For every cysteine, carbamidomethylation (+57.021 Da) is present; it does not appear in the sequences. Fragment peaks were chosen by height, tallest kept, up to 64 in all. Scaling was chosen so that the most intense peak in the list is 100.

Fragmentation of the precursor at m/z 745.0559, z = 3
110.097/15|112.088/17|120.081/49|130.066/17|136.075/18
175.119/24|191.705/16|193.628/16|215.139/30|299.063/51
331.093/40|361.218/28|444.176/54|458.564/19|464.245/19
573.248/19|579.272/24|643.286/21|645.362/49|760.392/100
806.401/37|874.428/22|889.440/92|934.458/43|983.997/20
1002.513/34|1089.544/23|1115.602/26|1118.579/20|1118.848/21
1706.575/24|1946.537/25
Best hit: QVM[Oxidation]SLIDAPFLLEDNAVVSR, 0.90
Elemental formula: C98H161N25O32S | Monoisotopic mass: 2232.1460 Da | Intensity explained: 44% | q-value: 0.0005 | From protein: Alanine aminotransferase, putative (TB927.1.3950, Q4GYI2) | Location: 147-166 | Order not shown by the fragments: Q1-A8, P9-F10, N15-V17, V18-S19
Interpreted peaks:
y7: 760.392
y8: 889.440
imm F: 120.081
y6: 645.362
y9: 1002.513
y3: 361.218
y10: 1115.602
y1: 175.119
b8: 874.428
imm R-17: 112.088

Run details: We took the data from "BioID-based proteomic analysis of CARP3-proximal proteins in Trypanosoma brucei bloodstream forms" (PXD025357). The analysed material came from Trypanosoma brucei. Conditions of this sample: material: cells; time: bloodstream form. Digestion enzyme: trypsin. The peptides were measured on Q Exactive. Note that fragments of known charge are reported as if singly charged.